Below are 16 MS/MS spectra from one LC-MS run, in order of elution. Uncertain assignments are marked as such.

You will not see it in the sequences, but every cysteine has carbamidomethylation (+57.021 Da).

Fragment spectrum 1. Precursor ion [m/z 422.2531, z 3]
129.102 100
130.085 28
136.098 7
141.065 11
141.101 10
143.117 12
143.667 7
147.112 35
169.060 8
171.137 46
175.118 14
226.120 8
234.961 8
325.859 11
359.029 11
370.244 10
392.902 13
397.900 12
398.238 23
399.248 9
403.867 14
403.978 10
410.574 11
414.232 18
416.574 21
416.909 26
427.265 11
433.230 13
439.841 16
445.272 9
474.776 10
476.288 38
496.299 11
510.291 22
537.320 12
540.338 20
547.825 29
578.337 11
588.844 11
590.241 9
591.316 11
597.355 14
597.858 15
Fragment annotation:
147.112  y1 +K
445.272  y4 +QAV
476.288  y8++
540.338  y9++ +K
597.355  y10++ +N
226.120  b4++
474.776  b8++
510.291  b9++ +A
129.102  y1-H2O
130.085  y1-NH3
427.265  y4-H2O
399.248  y7-NH3++
588.844  y10-NH3++
169.060  b2-NH3
433.230  b4-H2O
416.574  p-NH3+++
370.244  internal QIK
416.909  p-NH3+++ 13C
597.858  y10++ 13C
Shortlist:
1. ANKHQIKQAVK (99%)
Formula: C55H97N19O15
Matched intensity: 55%
Bonds covered: 8 of 10
Organism: Homo sapiens

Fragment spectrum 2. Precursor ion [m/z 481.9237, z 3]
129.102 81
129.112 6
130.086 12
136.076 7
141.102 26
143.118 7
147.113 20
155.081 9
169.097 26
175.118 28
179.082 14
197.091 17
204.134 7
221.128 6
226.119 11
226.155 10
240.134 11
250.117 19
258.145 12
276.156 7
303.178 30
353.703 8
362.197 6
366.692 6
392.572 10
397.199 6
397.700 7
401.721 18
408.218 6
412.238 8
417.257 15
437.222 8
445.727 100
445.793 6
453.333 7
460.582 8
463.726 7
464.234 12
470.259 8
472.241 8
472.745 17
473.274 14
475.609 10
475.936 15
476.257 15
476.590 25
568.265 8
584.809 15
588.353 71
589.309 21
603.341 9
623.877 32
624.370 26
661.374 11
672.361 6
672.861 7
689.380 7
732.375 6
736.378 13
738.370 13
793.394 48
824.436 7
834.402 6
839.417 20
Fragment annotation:
147.113  y1 +K
276.156  y2 +E
568.265  y4 +YE
738.370  y6 +GI
839.417  y7 +T
303.178  b5++
353.703  b6++ +T
584.809  b10++
129.102  y1-H2O
130.086  y1-NH3
258.145  y2-H2O
362.197  b3-H2O
689.380  b6-NH3
136.076  imm(Y)
Shortlist:
1. HKNPKTGIYEEK (90%)
Formula: C64H102N18O20
Matched intensity: 24%
Bonds covered: 5 of 11
Organism: Homo sapiens
Probably mixed in: APGFGDNRK/2 at m/z 481.25, with b2 169.097, b3 226.119, y3 417.257, y5 589.309, y6 736.378, y7 793.394

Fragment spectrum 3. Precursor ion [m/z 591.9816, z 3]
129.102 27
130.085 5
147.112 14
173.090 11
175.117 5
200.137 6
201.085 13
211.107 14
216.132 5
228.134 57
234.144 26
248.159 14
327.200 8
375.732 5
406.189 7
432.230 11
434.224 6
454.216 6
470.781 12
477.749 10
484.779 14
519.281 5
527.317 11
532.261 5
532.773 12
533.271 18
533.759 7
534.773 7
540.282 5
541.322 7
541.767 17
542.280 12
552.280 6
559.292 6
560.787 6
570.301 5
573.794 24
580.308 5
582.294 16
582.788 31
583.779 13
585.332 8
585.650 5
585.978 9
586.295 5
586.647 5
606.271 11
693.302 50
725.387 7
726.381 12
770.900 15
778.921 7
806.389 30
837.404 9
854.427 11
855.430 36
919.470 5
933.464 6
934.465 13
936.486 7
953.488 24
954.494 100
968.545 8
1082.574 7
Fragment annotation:
147.112  y1 +K
234.144  y2 +S
406.189  y4 +GD
606.271  y6 +AE
693.302  y7 +S
806.389  y8 +I
919.470  y9 +I
201.085  b2 +AE
968.545  b9
484.779  b9++
541.322  b10++ +I
770.900  b15++
129.102  y1-H2O
130.085  y1-NH3
216.132  y2-H2O
778.921  y15-NH3++
173.090  a2
585.978  p-H2O+++
Shortlist:
1. AEQQKKAAIISAEGDSK (99%)
Formula: C74H128N22O28
Matched intensity: 30%
Bonds covered: 8 of 16
Organism: Homo sapiens
Probably mixed in: VQVEYKGETK/2 at m/z 590.81, with b2 228.134, y2 248.159, b3 327.200, y4 434.224, y7 854.427, b8 933.464, y8 953.488

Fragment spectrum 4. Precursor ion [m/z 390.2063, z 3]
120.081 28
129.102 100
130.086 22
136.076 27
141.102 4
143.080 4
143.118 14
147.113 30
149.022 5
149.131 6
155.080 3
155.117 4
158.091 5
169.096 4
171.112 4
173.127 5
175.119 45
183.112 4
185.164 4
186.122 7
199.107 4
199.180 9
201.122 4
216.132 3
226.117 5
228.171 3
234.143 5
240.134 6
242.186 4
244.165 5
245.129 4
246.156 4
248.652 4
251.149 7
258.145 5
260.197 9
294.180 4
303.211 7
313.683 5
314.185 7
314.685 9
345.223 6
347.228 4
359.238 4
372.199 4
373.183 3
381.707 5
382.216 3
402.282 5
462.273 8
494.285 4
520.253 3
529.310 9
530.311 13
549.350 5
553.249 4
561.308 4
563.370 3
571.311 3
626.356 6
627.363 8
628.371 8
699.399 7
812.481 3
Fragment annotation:
147.113  y1 +K
260.197  y2 +L
186.122  b2 +KG
462.273  b4 +LY
129.102  y1-H2O
130.086  y1-NH3
242.186  y2-H2O
169.096  b2-NH3
141.102  b3-H2O++
136.076  imm(Y)
Shortlist:
1. KGLYM[Oxidation]ANDLK (90%)
Formula: C51H85N13O16S
Matched intensity: 38%
Bonds covered: 4 of 9
Organism: Homo sapiens

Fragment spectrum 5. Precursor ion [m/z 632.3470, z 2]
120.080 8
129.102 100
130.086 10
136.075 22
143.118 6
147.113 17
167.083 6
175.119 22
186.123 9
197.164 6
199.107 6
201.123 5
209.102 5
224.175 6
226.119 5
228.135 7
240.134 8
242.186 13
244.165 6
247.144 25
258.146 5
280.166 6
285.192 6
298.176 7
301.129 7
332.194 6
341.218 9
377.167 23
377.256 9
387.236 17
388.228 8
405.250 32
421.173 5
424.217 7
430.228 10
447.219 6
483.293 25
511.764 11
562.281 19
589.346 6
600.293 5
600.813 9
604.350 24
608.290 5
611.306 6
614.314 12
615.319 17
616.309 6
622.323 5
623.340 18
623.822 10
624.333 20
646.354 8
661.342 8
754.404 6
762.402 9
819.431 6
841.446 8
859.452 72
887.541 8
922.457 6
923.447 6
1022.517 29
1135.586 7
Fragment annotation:
377.167  y4
562.281  y6 +GK
661.342  y7 +V
762.402  y8 +T
859.452  y9 +P
430.228  y9++
1022.517  y10 +Y
511.764  y10++
1135.586  y11 +L
242.186  b2 +KL
405.250  b3 +Y
887.541  b8
841.446  y9-H2O
224.175  b2-H2O
387.236  b3-H2O
388.228  b3-NH3
377.256  a3
623.340  p-H2O++
240.134  internal TVG-H2O
258.146  internal TVG
280.166  internal PTV-H2O
285.192  internal VGK
298.176  internal PTV
483.293  internal PTVGK
136.075  imm(Y)
Shortlist:
1. KLYPTVGKPSSS (99%)
Formula: C57H94N14O18
Matched intensity: 47%
Bonds covered: 7 of 11
Organism: Homo sapiens

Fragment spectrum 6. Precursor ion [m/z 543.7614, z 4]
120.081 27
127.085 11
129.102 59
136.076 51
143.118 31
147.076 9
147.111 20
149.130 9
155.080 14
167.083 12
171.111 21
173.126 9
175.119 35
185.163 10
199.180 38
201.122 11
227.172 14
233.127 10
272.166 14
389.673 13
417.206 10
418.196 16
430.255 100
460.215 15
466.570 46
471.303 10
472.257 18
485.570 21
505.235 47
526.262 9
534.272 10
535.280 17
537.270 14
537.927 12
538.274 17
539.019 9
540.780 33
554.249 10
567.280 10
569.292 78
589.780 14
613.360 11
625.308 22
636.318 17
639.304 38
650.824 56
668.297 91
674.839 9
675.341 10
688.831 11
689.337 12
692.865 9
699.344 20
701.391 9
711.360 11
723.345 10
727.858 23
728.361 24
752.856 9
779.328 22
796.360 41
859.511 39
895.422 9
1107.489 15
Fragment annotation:
175.119  y1 +R
418.196  y3 +NE
505.235  y4 +S
668.297  y5 +Y
796.360  y6 +Q
895.422  y7 +V
171.111  b2 +VA
639.304  b12++
688.831  b13++ +V
752.856  b14++ +Q
779.328  y6-NH3
389.673  y6-H2O++
143.118  a2
120.081  imm(F)
136.076  imm(Y)
689.337  b13++ 13C
Shortlist:
1. VAGCSVHKGYAFVQYSNER (90%)
Formula: C95H142N28O29S
Matched intensity: 33%
Bonds covered: 7 of 18
Organism: Homo sapiens

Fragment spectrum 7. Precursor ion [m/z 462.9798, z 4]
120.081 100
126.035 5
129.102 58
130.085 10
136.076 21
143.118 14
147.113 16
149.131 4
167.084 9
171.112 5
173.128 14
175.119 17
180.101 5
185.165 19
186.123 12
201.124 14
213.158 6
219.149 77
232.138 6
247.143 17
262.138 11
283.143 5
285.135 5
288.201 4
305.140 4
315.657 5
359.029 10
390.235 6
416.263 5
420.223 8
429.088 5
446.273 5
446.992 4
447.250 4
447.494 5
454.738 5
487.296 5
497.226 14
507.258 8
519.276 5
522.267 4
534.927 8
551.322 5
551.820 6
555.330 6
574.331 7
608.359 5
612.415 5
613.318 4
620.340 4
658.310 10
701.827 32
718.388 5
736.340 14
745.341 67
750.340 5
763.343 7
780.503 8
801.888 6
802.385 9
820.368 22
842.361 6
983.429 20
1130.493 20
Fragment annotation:
147.113  y1 +K
262.138  y2 +D
390.235  y3 +K
519.276  y4 +E
763.343  y6 +DE
820.368  y7 +G
983.429  y8 +Y
1130.493  y9 +F
658.310  y11++ +GK
701.827  y12++ +S
745.341  y13++ +S
497.226  y13+++
801.888  y14++ +L
534.927  y14+++
247.143  b2 +FV
129.102  y1-H2O
130.085  y1-NH3
315.657  y5-H2O++
736.340  y13-H2O++
219.149  a2
173.128  internal LS-CO
185.165  internal VL-CO
186.123  internal GK
201.124  internal LS
213.158  internal VL
420.223  internal SGKF
120.081  imm(F)
136.076  imm(Y)
802.385  y14++ 13C
Shortlist:
1. FVLSSGKFYGDEEKDK (99%)
Formula: C84H125N19O28
Matched intensity: 75%
Bonds covered: 12 of 15
Organism: Homo sapiens
Probably mixed in: KPMVVLGSSALQR/3 at m/z 462.60, with y1 175.119, y3 416.263, y4 487.296, b5 555.330, y5 574.331

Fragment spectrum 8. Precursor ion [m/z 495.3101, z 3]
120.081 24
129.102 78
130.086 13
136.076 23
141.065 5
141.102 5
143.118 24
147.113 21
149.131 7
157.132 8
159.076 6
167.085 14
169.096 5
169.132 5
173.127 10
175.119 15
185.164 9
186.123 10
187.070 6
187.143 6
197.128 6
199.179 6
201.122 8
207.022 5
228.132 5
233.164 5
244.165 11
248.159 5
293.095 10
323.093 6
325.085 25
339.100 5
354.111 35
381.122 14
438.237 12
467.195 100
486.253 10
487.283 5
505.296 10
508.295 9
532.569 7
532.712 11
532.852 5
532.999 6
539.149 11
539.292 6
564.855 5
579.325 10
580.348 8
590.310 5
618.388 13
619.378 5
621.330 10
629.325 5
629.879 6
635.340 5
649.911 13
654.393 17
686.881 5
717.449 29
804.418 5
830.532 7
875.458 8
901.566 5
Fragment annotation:
147.113  y1 +K
248.159  y2 +T
505.296  y4 +KE
618.388  y5 +I
717.449  y6 +V
830.532  y7 +I
901.566  y8 +A
564.855  y10++ +LN
649.911  y12++ +GL
186.123  b2 +GK
654.393  b7
129.102  y1-H2O
130.086  y1-NH3
487.283  y4-H2O
169.096  b2-NH3
Shortlist:
1. GKGLLNAIVIKETK (99%)
Formula: C67H122N18O19
Matched intensity: 30%
Bonds covered: 9 of 13
Organism: Homo sapiens

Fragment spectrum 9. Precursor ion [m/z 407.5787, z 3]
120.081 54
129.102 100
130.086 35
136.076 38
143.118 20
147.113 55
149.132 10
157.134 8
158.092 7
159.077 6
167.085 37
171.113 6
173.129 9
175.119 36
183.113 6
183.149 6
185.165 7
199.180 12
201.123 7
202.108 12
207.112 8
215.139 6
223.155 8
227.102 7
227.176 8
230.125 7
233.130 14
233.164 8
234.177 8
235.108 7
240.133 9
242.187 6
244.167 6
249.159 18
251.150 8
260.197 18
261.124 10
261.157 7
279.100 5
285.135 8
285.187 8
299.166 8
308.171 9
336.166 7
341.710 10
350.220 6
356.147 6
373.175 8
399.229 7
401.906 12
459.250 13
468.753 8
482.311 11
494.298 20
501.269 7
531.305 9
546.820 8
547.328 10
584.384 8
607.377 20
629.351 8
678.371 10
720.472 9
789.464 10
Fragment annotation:
147.113  y1 +K
260.197  y2 +L
494.298  y4 +SF
607.377  y5 +L
720.472  y6 +L
546.820  y9++ +DEK
373.175  b3 +KDE
501.269  b4 +K
129.102  y1-H2O
130.086  y1-NH3
242.187  y2-H2O
227.102  b2-NH3
356.147  b3-NH3
299.166  b5-NH3++
399.229  b7-NH3++
401.906  p-NH3+++
120.081  imm(F)
Shortlist:
1. KDEKLLSFLK (99%)
Formula: C57H97N13O16
Matched intensity: 43%
Bonds covered: 7 of 9
Organism: Homo sapiens

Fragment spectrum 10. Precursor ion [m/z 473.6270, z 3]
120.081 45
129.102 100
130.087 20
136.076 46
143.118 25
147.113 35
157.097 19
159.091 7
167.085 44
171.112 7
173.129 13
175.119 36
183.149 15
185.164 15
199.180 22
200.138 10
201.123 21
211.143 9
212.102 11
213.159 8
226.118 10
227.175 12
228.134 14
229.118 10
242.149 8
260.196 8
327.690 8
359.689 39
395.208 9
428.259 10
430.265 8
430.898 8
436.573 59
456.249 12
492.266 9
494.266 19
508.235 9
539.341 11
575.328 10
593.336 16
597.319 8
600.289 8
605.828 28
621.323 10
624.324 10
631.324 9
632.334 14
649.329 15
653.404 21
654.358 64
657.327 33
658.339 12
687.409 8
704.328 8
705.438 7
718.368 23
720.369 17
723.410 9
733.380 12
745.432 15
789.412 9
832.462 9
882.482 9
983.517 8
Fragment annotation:
147.113  y1 +K
723.410  y7
539.341  y10++ +LKI
653.404  y12++ +DI
229.118  b2 +LD
129.102  y1-H2O
130.087  y1-NH3
201.123  a2
Shortlist:
1. LDILKIHAGPITK (90%)
Formula: C66H115N17O17
Matched intensity: 19%
Bonds covered: 5 of 12
Organism: Homo sapiens

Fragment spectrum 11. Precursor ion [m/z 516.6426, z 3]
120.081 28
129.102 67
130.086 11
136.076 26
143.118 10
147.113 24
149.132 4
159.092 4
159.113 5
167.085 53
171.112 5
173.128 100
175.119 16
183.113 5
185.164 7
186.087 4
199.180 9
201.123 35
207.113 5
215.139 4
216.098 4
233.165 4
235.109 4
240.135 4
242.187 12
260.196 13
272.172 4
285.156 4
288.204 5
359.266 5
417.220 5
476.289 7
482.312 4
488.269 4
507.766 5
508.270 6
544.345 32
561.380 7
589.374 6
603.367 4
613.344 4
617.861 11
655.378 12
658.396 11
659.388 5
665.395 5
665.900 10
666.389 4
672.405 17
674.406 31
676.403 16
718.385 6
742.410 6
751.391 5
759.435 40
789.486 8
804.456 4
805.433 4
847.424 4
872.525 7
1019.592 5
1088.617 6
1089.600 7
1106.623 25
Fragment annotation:
147.113  y1 +K
260.196  y2 +L
359.266  y3 +V
544.345  y5 +GQ
672.405  y6 +Q
759.435  y7 +S
872.525  y8 +L
1019.592  y9 +F
1106.623  y10 +S
617.861  y11++ +K
674.406  y12++ +L
201.123  b2 +TV
676.403  b6
789.486  b7 +L
129.102  y1-H2O
130.086  y1-NH3
242.187  y2-H2O
655.378  y6-NH3
742.410  y7-NH3
1088.617  y10-H2O
1089.600  y10-NH3
665.395  y12-H2O++
183.113  b2-H2O
658.396  b6-H2O
173.128  a2
186.087  internal QG
207.113  internal SF-CO
216.098  internal SQ
235.109  internal SF
285.156  internal GQV
476.289  internal LKSF
120.081  imm(F)
Shortlist:
1. TVLKSFLSQGQVLK (99%)
Formula: C71H122N18O20
Matched intensity: 70%
Bonds covered: 11 of 13
Organism: Homo sapiens

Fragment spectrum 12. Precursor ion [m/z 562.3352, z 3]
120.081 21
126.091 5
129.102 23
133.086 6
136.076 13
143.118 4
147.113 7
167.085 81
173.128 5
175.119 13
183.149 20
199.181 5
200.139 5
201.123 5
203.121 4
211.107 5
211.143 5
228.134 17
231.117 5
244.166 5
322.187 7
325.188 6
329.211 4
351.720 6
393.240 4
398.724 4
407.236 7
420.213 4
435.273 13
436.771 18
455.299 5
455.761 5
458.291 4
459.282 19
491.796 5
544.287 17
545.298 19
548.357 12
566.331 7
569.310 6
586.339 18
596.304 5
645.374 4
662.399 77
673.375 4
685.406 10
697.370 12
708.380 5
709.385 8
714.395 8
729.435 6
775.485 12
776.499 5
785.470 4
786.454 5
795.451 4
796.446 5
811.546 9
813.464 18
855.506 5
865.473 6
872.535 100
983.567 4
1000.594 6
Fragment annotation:
175.119  y1 +R
322.187  y2 +F
435.273  y3 +I
548.357  y4 +L
662.399  y5 +N
775.485  y6 +I
872.535  y7 +P
436.771  y7++
1000.594  y8 +Q
729.435  y12++
228.134  b2 +VQ
455.299  b4 +KV
586.339  b5 +M
685.406  b6 +V
813.464  b7 +Q
407.236  b7++
455.761  b8++ +P
645.374  y5-NH3
855.506  y7-NH3
983.567  y8-NH3
211.107  b2-NH3
569.310  b5-NH3
795.451  b7-H2O
796.446  b7-NH3
398.724  b7-NH3++
200.139  a2
785.470  a7
183.149  internal PI-CO
203.121  internal VM-CO
211.143  internal PI
231.117  internal VM
325.188  internal VQP
120.081  imm(F)
Shortlist:
1. VQKVMVQPINLIFR (99%)
Formula: C78H133N21O18S
Matched intensity: 59%
Bonds covered: 11 of 13
Organism: Homo sapiens

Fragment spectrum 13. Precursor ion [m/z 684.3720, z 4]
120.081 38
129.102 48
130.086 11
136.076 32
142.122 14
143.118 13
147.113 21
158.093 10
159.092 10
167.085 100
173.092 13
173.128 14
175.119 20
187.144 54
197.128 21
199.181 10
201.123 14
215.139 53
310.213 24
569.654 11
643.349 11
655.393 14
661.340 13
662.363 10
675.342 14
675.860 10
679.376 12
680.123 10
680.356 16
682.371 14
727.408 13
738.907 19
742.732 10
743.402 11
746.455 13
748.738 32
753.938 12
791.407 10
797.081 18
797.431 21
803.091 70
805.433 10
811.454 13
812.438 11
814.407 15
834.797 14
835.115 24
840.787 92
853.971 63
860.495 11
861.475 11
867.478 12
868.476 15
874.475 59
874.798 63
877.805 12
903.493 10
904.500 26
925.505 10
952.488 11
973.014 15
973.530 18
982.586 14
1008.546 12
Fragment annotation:
147.113  y1 +K
727.408  y14++
853.971  y17++ +PGV
569.654  y17+++
904.500  y18++ +T
1008.546  y20++ +AH
748.738  y22+++ +DI
803.091  y23+++ +Y
840.787  y24+++ +L
874.475  y25+++ +T
215.139  b2 +LT
129.102  y1-H2O
130.086  y1-NH3
197.128  b2-H2O
310.213  b3-H2O
187.144  a2
680.123  p-NH3++++
173.128  internal LS-CO
201.123  internal LS
136.076  imm(Y)
Shortlist:
1. LTLYDIAHTPGVAADLSHIETKAAVK (90%)
Formula: C123H200N32O38
Matched intensity: 48%
Bonds covered: 9 of 25
Organism: Homo sapiens

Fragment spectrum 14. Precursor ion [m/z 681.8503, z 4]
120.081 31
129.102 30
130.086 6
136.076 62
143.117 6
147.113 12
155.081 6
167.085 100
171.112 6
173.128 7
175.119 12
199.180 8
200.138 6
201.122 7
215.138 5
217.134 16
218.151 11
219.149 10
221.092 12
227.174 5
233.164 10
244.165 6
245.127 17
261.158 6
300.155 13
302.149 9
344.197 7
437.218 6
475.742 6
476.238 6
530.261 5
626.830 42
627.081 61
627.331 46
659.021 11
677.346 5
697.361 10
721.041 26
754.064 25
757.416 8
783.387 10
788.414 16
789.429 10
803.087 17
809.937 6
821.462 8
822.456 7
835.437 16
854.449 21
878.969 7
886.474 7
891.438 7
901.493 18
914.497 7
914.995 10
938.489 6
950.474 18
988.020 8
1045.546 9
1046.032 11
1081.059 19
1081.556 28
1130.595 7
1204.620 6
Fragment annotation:
147.113  y1 +K
218.151  y2 +A
476.238  y4 +EE
788.414  y7 +AQL
901.493  y8 +L
757.416  y13++
821.462  y14++ +K
878.969  y15++ +D
914.497  y16++ +A
988.020  y17++ +F
659.021  y17+++
1045.546  y18++ +D
697.361  y18+++
1081.059  y19++ +A
721.041  y19+++
1130.595  y20++ +V
754.064  y20+++
803.087  y21+++ +F
835.437  y22+++ +P
626.830  y22++++
854.449  y23+++ +G
221.092  b2 +YG
129.102  y1-H2O
130.086  y1-NH3
200.138  y2-H2O
201.122  y2-NH3
677.346  p-H2O++++
143.117  internal VA-CO
155.081  internal GP
171.112  internal VA
217.134  internal PF-CO
245.127  internal PF
302.149  internal GPF
344.197  internal PFV
530.261  internal PFVAD
120.081  imm(F)
136.076  imm(Y)
627.081  y22++++ 13C
627.331  y22++++ 13C2
914.995  y16++ 13C
1081.556  y19++ 13C
Shortlist:
1. YGPFVADFADKLNEQKLAQLEEAK (99%)
Formula: C124H190N30O39
Matched intensity: 71%
Bonds covered: 16 of 23
Organism: Homo sapiens

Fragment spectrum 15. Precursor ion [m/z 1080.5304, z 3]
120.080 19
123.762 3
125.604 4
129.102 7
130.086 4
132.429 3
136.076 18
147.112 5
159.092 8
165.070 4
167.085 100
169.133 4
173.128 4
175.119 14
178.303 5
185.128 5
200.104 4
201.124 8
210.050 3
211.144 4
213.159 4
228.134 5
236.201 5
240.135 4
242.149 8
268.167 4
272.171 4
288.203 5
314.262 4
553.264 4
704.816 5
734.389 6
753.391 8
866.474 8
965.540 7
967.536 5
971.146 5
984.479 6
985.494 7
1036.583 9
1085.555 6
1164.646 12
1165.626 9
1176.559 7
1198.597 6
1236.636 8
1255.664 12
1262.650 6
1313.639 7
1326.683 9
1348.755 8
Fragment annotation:
175.119  y1 +R
553.264  y5
753.391  y7 +SL
866.474  y8 +L
965.540  y9 +V
1036.583  y10 +A
1164.646  y11 +Q
1348.755  y13 +AI
1236.636  y23++
120.080  imm(F)
136.076  imm(Y)
Shortlist:
1. MTQIM[Oxidation]FEAFNTPAMYVAIQAVLSLYASGR (40%)
2. M[Oxidation]TQIMFEAFNTPAMYVAIQAVLSLYASGR (35%)
3. MTQIMFEAFNTPAM[Oxidation]YVAIQAVLSLYASGR (15%)
Same sequence; the site is what is uncertain.
Organism: Homo sapiens

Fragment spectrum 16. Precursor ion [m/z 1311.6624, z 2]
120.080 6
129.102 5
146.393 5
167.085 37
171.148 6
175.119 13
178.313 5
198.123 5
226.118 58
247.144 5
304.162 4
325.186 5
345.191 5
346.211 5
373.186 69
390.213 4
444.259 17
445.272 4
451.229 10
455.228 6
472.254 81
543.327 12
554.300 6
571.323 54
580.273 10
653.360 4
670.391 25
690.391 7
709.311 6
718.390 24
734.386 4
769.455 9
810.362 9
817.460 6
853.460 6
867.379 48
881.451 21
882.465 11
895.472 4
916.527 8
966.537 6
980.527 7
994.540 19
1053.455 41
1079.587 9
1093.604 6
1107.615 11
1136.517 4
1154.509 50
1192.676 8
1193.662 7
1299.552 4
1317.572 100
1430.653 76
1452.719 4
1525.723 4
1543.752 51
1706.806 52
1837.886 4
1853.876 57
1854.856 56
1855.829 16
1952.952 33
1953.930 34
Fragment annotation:
175.119  y1 +R
304.162  y2 +E
451.229  y3 +F
580.273  y4 +E
709.311  y5 +E
810.362  y6 +T
867.379  y7 +G
1053.455  y8 +W
1154.509  y9 +T
1317.572  y10 +Y
1430.653  y11 +I
1543.752  y12 +L
1706.806  y13 +Y
1853.876  y14 +F
1952.952  y15 +V
571.323  b5
670.391  b6 +V
769.455  b7 +V
916.527  b8 +F
1079.587  b9 +Y
1192.676  b10 +L
1299.552  y10-H2O
1525.723  y12-H2O
554.300  b5-NH3
653.360  b6-NH3
171.148  a2
543.327  a5
198.123  internal PQ-CO
226.118  internal PQ
247.144  internal FV
325.186  internal VPQ
346.211  internal FVV
373.186  internal PQF
472.254  internal VPQF
718.390  internal PQFVVF
120.080  imm(F)
Shortlist:
1. VVPQFVVFYLIYTWGTEEFER (99%)
Formula: C129H180N26O33
Matched intensity: 75%
Bonds covered: 16 of 20
Organism: Homo sapiens

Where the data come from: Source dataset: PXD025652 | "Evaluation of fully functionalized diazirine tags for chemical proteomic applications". Sample source (organism): Homo sapiens. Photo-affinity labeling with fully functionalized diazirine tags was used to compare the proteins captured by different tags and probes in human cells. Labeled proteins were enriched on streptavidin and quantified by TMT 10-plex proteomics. Cleaved with trypsin. These are HCD spectra acquired on Orbitrap Fusion Lumos.